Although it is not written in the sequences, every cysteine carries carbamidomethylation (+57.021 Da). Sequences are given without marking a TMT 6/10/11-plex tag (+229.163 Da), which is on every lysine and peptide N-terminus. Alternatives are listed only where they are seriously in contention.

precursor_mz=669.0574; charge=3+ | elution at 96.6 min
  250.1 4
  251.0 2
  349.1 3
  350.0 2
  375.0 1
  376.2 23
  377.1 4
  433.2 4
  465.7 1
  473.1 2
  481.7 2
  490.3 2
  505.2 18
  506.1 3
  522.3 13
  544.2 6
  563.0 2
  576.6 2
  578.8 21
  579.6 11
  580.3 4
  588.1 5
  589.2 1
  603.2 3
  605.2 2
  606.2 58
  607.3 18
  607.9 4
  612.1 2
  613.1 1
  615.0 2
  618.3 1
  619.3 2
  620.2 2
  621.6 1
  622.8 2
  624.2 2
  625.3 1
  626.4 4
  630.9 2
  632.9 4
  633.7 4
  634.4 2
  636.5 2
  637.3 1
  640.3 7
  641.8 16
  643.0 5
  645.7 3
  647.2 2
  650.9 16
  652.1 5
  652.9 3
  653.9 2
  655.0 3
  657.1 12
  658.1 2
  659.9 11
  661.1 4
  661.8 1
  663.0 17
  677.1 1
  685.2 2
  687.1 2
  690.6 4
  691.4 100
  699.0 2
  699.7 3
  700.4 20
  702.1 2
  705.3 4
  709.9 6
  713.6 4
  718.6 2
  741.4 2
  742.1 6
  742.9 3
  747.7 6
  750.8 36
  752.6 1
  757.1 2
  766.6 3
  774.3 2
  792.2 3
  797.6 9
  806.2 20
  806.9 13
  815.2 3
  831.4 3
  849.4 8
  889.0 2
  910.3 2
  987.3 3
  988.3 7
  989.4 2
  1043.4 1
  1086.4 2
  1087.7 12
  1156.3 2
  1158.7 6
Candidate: LSASVQDILGSVTEK (confidence 0.99)
Modifications: only the fixed ones | Molecular formula: C82[13C]8H155N19[15N]2O29 | Theoretical neutral mass: 2004.1509 Da | Precursor mass error: -0.2 ppm | Intensity explained: 56% | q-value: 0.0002 | Species: Mus musculus | Measured neutral mass: 2004.150 Da | Order not shown by the fragments: L1-V5, Q6-I8, G10-S11
Peak identities:
376.2 → y1
377.1 → y1 isotope
505.2 → y2
506.1 → y2 isotope
522.3 → b8^2
578.8 → b9^2
606.2 → y3
641.8 → b11-18^2
650.9 → b11^2 or y10-18^2
659.9 → y10^2
663.0 → precursor-18^3
691.4 → b12-18^2
700.4 → b12^2 or y11-18^2
705.3 → y4
750.8 → b13^2
806.9 → b14-18^2 or b14-17^2
831.4 → y6-18
849.4 → y6

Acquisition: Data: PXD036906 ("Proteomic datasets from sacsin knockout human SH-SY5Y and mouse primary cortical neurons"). The specimen is from Mus musculus. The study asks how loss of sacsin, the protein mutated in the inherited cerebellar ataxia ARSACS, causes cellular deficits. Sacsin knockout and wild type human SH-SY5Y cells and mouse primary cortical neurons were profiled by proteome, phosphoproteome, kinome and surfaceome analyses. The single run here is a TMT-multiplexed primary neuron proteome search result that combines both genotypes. Enzyme: trypsin. Note that fragmentation was by CID. Expect fragment mass errors of up to 0.5 m/z.